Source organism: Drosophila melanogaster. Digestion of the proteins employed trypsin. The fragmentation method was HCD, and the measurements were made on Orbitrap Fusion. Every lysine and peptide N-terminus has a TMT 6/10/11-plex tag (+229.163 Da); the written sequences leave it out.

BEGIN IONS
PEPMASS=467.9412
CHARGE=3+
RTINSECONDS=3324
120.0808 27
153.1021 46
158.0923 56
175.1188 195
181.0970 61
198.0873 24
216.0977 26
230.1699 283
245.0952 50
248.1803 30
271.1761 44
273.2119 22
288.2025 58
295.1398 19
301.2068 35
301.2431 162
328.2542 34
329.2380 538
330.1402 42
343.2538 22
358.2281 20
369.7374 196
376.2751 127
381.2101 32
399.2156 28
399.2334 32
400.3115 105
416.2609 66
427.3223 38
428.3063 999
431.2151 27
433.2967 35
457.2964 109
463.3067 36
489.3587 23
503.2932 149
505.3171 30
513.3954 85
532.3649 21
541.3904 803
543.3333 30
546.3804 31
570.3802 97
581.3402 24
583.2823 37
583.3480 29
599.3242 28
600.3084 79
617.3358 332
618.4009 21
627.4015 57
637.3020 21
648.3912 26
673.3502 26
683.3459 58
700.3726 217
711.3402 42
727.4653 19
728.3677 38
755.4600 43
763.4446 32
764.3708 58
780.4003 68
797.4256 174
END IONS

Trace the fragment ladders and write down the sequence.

The precursor has m/z 467.9412 and charge 3+, which gives a neutral mass of 1400.802 Da.

From a start of water plus a proton (19.018), the y ions read from the C-terminal end:
y1 175.1188: +156.1010 = R
y2 288.2025: +113.0837 = L/I
y3 416.2609: +128.0584 = Q
y4 503.2932: +87.0323 = S
y5 617.3358: +114.0426 = N
y6 764.3708: +147.0350 = M(+15.99)
Subtracting the last y ion from MH+: 637.44 = a gap (residues unknown)

b ions, from the N-terminus, starting at a proton (1.007):
b1 329.2380: +328.2307 = V with the terminal +229.16
b2 428.3063: +99.0683 = V
b3 541.3904: +113.0841 = L/I

Across the two ladders, b 541.3904 to the complement of y 764.3708: 97.06 = P

The spectrum is assigned to VVLPM[Oxidation]NSQIR, calculated mass 1400.801 Da. The ladders do not distinguish L from I.

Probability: 0.99
Labelled peaks:
m/z 175.1188: y1
m/z 288.2025: y2
m/z 416.2609: y3
m/z 503.2932: y4
m/z 617.3358: y5
m/z 764.3708: y6
m/z 431.2151: y7++
m/z 329.2380: b1
m/z 428.3063: b2
m/z 541.3904: b3
m/z 158.0923: y1-NH3
m/z 271.1761: y2-NH3
m/z 399.2334: y3-NH3
m/z 599.3242: y5-H2O
m/z 600.3084: y5-NH3
m/z 700.3726: y6-CH4SO
m/z 797.4256: y7-CH4SO
m/z 399.2156: y7-CH4SO++
m/z 301.2431: a1
m/z 400.3115: a2
m/z 513.3954: a3
m/z 198.0873: int SQ-H2O
m/z 216.0977: int SQ
m/z 245.0952: int PM[Oxidation]
m/z 330.1402: int NSQ
m/z 230.1699: cleaved tag